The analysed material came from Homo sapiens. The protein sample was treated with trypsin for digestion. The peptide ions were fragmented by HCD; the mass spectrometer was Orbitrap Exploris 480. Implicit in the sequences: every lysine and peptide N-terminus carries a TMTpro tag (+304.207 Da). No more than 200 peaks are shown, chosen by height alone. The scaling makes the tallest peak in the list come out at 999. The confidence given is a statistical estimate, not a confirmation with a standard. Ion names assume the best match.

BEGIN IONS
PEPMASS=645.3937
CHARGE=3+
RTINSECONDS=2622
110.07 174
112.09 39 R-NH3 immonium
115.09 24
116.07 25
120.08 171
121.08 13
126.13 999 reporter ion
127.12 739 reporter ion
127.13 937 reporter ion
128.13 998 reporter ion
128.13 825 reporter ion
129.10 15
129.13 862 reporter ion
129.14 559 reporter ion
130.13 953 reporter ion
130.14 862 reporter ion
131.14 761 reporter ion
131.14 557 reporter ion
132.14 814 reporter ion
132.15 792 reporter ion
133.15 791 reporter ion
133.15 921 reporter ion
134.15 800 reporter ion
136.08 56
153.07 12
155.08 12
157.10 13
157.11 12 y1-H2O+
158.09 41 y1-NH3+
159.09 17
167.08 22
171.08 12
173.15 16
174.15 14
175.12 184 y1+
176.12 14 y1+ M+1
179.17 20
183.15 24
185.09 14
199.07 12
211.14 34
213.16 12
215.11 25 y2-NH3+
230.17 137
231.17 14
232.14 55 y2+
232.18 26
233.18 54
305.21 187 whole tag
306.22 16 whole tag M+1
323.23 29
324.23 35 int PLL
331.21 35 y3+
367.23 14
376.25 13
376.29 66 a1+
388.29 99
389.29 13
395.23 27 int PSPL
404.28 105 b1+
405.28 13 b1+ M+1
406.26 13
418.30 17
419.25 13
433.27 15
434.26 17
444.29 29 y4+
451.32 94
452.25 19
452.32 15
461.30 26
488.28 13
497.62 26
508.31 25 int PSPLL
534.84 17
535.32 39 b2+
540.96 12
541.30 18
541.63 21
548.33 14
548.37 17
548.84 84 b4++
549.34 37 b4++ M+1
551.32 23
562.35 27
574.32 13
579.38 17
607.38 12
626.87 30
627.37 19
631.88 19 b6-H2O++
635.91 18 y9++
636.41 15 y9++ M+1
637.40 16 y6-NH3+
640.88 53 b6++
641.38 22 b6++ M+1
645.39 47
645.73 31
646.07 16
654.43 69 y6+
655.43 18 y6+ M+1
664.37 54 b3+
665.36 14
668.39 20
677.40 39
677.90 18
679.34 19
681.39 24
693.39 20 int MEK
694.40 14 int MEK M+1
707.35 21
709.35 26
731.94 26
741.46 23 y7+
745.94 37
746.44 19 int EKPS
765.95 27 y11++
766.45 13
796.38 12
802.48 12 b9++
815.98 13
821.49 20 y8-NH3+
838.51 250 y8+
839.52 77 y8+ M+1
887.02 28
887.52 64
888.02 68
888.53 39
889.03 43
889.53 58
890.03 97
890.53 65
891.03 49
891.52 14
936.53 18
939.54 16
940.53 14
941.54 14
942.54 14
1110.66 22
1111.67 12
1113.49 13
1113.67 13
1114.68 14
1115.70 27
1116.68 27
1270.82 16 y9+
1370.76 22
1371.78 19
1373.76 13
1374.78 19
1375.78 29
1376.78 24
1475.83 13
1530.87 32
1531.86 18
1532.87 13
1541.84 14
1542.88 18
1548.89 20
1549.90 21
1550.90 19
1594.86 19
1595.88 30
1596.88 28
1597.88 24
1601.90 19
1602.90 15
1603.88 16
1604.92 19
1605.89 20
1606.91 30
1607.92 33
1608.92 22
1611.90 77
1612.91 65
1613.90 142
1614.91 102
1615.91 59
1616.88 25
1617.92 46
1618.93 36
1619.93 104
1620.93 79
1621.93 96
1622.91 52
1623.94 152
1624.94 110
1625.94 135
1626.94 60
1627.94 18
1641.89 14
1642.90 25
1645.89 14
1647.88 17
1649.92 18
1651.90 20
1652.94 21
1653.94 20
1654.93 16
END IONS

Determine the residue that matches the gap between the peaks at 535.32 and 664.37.
Gap 129.05: glutamate (E), residue mass 129.04.

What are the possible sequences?
VMEKPSPLLVGR
Reliability: 99%

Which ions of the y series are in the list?
y1, y2, y3, y4, y6, y7, y8, y9 and y11.

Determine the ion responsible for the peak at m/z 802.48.
m/z 802.48 is identified as b9++, representing the first 9 residues (VMEKPSPLL), charge 2+.

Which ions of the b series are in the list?
b1, b2, b3, b4, b6 and b9.